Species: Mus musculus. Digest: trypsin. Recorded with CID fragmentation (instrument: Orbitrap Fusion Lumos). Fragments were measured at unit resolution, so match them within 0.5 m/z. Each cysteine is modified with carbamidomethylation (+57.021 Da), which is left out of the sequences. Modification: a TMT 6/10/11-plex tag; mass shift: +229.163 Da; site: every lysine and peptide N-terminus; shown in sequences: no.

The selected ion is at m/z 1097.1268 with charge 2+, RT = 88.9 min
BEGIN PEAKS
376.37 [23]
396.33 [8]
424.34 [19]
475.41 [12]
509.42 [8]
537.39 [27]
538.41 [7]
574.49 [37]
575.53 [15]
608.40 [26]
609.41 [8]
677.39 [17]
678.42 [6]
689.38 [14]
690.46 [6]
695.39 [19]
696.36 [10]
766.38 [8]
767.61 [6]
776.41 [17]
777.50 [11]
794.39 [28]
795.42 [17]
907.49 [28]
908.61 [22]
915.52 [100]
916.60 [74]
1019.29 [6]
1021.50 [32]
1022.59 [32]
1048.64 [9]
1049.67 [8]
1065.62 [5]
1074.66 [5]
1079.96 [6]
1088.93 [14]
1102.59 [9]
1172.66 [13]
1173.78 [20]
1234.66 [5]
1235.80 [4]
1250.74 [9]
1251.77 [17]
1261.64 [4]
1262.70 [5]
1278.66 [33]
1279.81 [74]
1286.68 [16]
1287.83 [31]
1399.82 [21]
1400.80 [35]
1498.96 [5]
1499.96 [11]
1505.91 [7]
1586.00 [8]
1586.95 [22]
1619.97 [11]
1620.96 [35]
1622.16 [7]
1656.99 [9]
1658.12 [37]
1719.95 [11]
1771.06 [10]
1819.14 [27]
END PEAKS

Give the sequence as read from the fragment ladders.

Precursor m/z 1097.1268, charge 2+, neutral mass 2192.239 Da.

y series, read from the C-terminus, beginning at water plus a proton (19.018):
y1 376.37: +357.35 = K(+229.16)
y2 475.41: +99.04 = V
y3 574.49: +99.08 = V
y4 689.38: +114.89 = D
y6 915.52: +226.14 = possibly E + P, or L/I + L/I
y8 1172.66: +257.14 = possibly A + W, or C(+57.02) + P, or E + Q, or R + T
y9 1286.68: +114.02 = N
y10 1399.82: +113.14 = L/I
y11 1498.96: +99.14 = V
y12 1586.00: +87.04 = S
y13 1656.99: +70.99 = A
Going from the last y ion to the whole peptide (MH+): 536.26 = possibly C(+57.02) + F, or C(+57.02) + M(+15.99), after taking off the terminal +229.16

b series, read from the N-terminus, beginning at a proton (1.007):
b2 424.34: +423.33 = possibly G + H, or P + P, after taking off the terminal +229.16
b3 537.39: +113.05 = L/I
b4 608.40: +71.01 = A
b5 695.39: +86.99 = S
b6 794.39: +99.00 = V
b7 907.49: +113.10 = L/I
b8 1021.50: +114.01 = N
b10 1278.66: +257.16 = possibly A + W, or C(+57.02) + P, or E + Q, or R + T
b(n) 1619.97: +341.31 = an unresolved gap
Remainder from the last b ion to MH+ minus water: 555.27 = an unresolved gap

From these steps alone: [423.33]LASVLN[257.16][226.14]DVVK. Any L could be I.

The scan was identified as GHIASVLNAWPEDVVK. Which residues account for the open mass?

Gap 423.33 -> (+229.16)-GH (423.243)
Gap 257.16 -> AW (257.116)
Gap 226.14 -> PE (226.095)
Total: 2192.236 Da calculated, 2192.239 Da from the precursor.

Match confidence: confident, 99%
Interpreted peaks: [(376.37, "y1"), (396.33, "a2"), (424.34, "b2"), (475.41, "y2"), (509.42, "a3"), (537.39, "b3"), (538.41, "b3+i"), (574.49, "y3"), (575.53, "y3+i"), (608.40, "b4"), (609.41, "b4+i"), (677.39, "b5-18"), (678.42, "b5-18+i"), (689.38, "y4"), (690.46, "y4+i"), (695.39, "b5"), (696.36, "b5+i"), (766.38, "a6"), (776.41, "b6-18"), (777.50, "b6-18+i"), (794.39, "b6"), (795.42, "b6+i"), (907.49, "b7"), (915.52, "y6"), (916.60, "y6+i"), (1021.50, "b8"), (1074.66, "b9-18"), (1088.93, "prec-17^2"), (1172.66, "y8"), (1250.74, "a10"), (1261.64, "b10-17"), (1278.66, "b10"), (1286.68, "y9"), (1399.82, "y10"), (1498.96, "y11"), (1586.00, "y12"), (1619.97, "b13"), (1656.99, "y13")]